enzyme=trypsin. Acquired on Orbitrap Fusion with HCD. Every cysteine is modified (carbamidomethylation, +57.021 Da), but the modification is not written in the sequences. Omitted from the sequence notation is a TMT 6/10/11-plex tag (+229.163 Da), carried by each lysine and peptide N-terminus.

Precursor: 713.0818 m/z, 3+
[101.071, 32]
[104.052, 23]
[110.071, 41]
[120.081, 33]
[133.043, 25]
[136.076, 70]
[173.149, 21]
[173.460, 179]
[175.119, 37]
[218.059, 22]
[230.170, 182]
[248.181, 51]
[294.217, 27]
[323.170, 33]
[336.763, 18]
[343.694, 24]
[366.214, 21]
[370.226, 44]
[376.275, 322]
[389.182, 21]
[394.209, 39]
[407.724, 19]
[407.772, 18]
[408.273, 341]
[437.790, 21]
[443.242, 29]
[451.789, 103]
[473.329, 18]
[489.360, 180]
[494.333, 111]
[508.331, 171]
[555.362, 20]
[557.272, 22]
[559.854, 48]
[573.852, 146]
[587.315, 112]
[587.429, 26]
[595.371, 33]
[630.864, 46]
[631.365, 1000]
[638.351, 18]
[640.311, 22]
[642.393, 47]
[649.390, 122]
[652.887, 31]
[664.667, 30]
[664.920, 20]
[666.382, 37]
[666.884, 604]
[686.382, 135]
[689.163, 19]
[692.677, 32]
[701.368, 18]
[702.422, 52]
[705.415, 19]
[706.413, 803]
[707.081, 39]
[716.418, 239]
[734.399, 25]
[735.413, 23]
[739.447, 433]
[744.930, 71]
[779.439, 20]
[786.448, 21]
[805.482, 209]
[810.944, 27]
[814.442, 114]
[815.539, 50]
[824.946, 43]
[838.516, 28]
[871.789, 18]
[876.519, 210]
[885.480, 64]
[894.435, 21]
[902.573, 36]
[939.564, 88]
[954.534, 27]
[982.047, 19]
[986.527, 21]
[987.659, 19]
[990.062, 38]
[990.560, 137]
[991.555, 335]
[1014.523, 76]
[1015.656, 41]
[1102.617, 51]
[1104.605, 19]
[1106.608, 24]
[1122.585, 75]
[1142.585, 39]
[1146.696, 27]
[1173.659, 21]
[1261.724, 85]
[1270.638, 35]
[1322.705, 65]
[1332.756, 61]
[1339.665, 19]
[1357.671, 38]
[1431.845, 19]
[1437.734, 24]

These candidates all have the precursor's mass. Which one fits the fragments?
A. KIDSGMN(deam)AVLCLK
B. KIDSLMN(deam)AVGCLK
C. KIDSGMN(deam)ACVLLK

Option B, KIDSLMN(deam)AVGCLK.

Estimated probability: 0.99
Fragment annotation:
- 376.28: y1
- 489.36: y2
- 649.39: y3
- 706.41: y4
- 805.48: y5
- 876.52: y6
- 1122.59: y8
- 1322.71: y10
- 1437.73: y11
- 587.43: b1
- 294.22: b1++
- 815.54: b3
- 408.27: b3++
- 902.57: b4
- 451.79: b4++
- 1015.66: b5
- 508.33: b5++
- 1146.70: b6
- 573.85: b6++
- 1261.72: b7
- 631.37: b7++
- 1332.76: b8
- 666.88: b8++
- 716.42: b9++
- 744.93: b10++
- 824.95: b11++
- 987.66: a5
- 707.08: parent-H2O+++
- 218.06: internal GC
- 104.05: M immonium
- 133.04: C(cam) immonium
- 230.17: whole tag